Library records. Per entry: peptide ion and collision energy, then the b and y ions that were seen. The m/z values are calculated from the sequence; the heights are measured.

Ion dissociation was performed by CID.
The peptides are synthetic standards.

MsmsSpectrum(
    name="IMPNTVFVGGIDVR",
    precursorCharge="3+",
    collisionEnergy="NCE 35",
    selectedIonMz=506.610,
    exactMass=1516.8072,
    msms=[(175.119, 3, "y1"), (245.132, 9, "b2"), (251.653, 2, "y4(2+)"), (274.187, 19, "y2"), (280.164, 2, "y5(2+)"), (308.674, 10, "y6(2+)"), (358.208, 17, "y7(2+)"), (389.214, 11, "y3"), (431.743, 100, "y8(2+)"), (481.277, 2, "y9(2+)"), (502.298, 1, "y4"), (559.320, 24, "y5"), (588.822, 2, "y11(2+)"), (616.341, 48, "y6"), (637.349, 9, "y12(2+)"), (656.344, 26, "b6"), (715.410, 5, "y7"), (803.412, 1, "b7"), (862.478, 6, "y8")]
)

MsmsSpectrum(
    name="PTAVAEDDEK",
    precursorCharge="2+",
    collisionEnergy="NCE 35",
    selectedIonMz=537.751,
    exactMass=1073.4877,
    msms=[(199.108, 15, "b2"), (270.145, 17, "b3"), (276.155, 25, "y2"), (369.213, 25, "b4"), (391.182, 14, "y3"), (440.250, 14, "b5"), (489.225, 9, "y9(2+)"), (506.209, 26, "y4"), (569.293, 9, "b6"), (635.252, 18, "y5"), (684.320, 11, "b7"), (706.289, 100, "y6"), (799.347, 48, "b8"), (805.357, 35, "y7"), (876.395, 100, "y8"), (928.389, 12, "b9"), (977.442, 34, "y9")]
)

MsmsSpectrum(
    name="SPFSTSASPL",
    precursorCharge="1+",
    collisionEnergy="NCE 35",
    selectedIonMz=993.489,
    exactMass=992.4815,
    msms=[(316.187, 1, "y3"), (332.160, 4, "b3"), (419.193, 3, "b4"), (520.240, 5, "b5"), (575.304, 12, "y6"), (607.272, 7, "b6"), (662.336, 11, "y7"), (678.309, 12, "b7"), (765.341, 100, "b8"), (809.404, 5, "y8"), (862.394, 20, "b9"), (906.457, 2, "y9")]
)

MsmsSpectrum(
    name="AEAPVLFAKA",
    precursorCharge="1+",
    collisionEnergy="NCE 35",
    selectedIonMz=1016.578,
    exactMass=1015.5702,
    msms=[(436.255, 17, "y4"), (468.245, 6, "b5"), (549.340, 26, "y5"), (581.329, 28, "b6"), (648.408, 2, "y6"), (728.398, 100, "b7"), (745.461, 55, "y7"), (799.435, 100, "b8"), (816.498, 80, "y8"), (927.530, 26, "b9"), (945.540, 6, "y9")]
)

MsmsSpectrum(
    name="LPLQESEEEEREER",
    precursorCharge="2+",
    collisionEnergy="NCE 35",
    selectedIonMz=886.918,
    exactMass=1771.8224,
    msms=[(304.162, 59, "y2"), (324.228, 2, "b3"), (433.204, 30, "y3"), (452.287, 11, "b4"), (488.720, 1, "y7(2+)"), (553.241, 10, "y8(2+)"), (581.329, 18, "b5"), (589.305, 43, "y4"), (596.757, 26, "y9(2+)"), (661.279, 5, "y10(2+)"), (668.361, 5, "b6"), (670.820, 2, "b11(2+)"), (718.348, 50, "y5"), (725.308, 45, "y11(2+)"), (735.341, 2, "b12(2+)"), (781.850, 100, "y12(2+)"), (797.404, 22, "b7"), (799.863, 22, "b13(2+)"), (830.376, 91, "y13(2+)"), (847.390, 37, "y6"), (926.447, 12, "b8"), (976.433, 38, "y7"), (1055.489, 19, "b9"), (1105.476, 5, "y8"), (1184.532, 26, "b10"), (1192.508, 47, "y9"), (1321.550, 8, "y10"), (1340.633, 18, "b11"), (1449.609, 13, "y11"), (1469.675, 100, "b12"), (1562.693, 5, "y12"), (1598.718, 71, "b13")]
)

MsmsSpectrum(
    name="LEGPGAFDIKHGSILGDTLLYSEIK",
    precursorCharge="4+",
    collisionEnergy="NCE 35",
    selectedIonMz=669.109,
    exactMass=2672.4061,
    msms=[(243.134, 5, "b2"), (260.197, 3, "y2"), (300.155, 1, "b3"), (320.171, 3, "y5(2+)"), (376.713, 14, "y6(2+)"), (389.239, 3, "y3"), (433.255, 4, "y7(2+)"), (476.271, 22, "y4"), (512.612, 4, "b15(3+)"), (525.267, 2, "b6"), (541.292, 2, "y9(2+)"), (569.803, 2, "y10(2+)"), (569.962, 5, "b17(3+)"), (591.996, 2, "y16(3+)"), (603.644, 26, "b18(3+)"), (611.814, 2, "b12(2+)"), (626.345, 9, "y11(2+)"), (629.691, 7, "y17(3+)"), (639.335, 100, "y5"), (641.339, 48, "b19(3+)"), (655.330, 7, "b13(2+)"), (679.033, 7, "b20(3+)"), (711.872, 2, "b14(2+)"), (717.056, 1, "y19(3+)"), (733.388, 15, "b21(3+)"), (740.735, 2, "y20(3+)"), (752.419, 78, "y6"), (754.914, 8, "y14(2+)"), (759.742, 2, "y21(3+)"), (762.399, 10, "b22(3+)"), (768.414, 6, "b15(2+)"), (787.362, 4, "b8"), (792.093, 2, "y22(3+)"), (796.925, 3, "b16(2+)"), (805.413, 27, "b23(3+)"), (811.100, 33, "y23(3+)"), (843.107, 22, "b24(3+)"), (854.439, 14, "b17(2+)"), (865.503, 8, "y7"), (887.491, 2, "y16(2+)"), (904.963, 64, "b18(2+)"), (944.033, 1, "y17(2+)"), (961.505, 93, "b19(2+)"), (966.551, 1, "y8"), (1018.047, 21, "b20(2+)"), (1099.578, 1, "b21(2+)"), (1138.599, 2, "y10"), (1207.616, 5, "b23(2+)")]
)

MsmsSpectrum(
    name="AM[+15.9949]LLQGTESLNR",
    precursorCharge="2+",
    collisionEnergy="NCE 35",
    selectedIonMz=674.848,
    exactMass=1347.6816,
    msms=[(219.080, 15, "b2"), (289.162, 14, "y2"), (332.164, 46, "b3"), (402.246, 12, "y3"), (445.248, 40, "b4"), (452.728, 2, "y8(2+)"), (489.278, 31, "y4"), (509.270, 6, "y9(2+)"), (565.812, 11, "y10(2+)"), (573.307, 35, "b5"), (618.321, 18, "y5"), (630.328, 7, "b6"), (639.330, 4, "y11(2+)"), (719.368, 14, "y6"), (731.376, 6, "b7"), (776.390, 100, "y7"), (860.418, 13, "b8"), (904.448, 97, "y8"), (947.450, 3, "b9"), (1017.532, 36, "y9"), (1060.534, 7, "b10"), (1130.616, 33, "y10"), (1174.577, 5, "b11")]
)

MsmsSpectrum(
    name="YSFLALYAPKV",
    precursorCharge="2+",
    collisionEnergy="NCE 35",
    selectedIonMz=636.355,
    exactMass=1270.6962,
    msms=[(246.181, 14, "y2"), (251.103, 10, "b2"), (343.234, 77, "y3"), (381.231, 5, "y7(2+)"), (398.171, 16, "b3"), (414.271, 87, "y4"), (511.255, 43, "b4"), (554.824, 5, "y10(2+)"), (577.334, 100, "y5"), (582.292, 28, "b5"), (690.419, 72, "y6"), (695.376, 51, "b6"), (761.456, 96, "y7"), (858.440, 66, "b7"), (874.540, 37, "y8"), (929.477, 75, "b8"), (1021.608, 46, "y9"), (1026.530, 6, "b9"), (1108.640, 6, "y10"), (1154.625, 5, "b10")]
)

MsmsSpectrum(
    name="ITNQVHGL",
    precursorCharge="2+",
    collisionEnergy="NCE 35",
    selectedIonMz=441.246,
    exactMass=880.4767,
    msms=[(189.123, 3, "y2"), (215.139, 30, "b2"), (326.182, 24, "y3"), (329.182, 2, "b3"), (334.180, 9, "y6(2+)"), (347.188, 5, "b6(2+)"), (375.698, 43, "b7(2+)"), (384.704, 27, "y7(2+)"), (425.251, 21, "y4"), (457.241, 7, "b4"), (553.309, 10, "y5"), (556.309, 4, "b5"), (667.352, 100, "y6"), (693.368, 5, "b6"), (750.389, 6, "b7"), (768.400, 31, "y7")]
)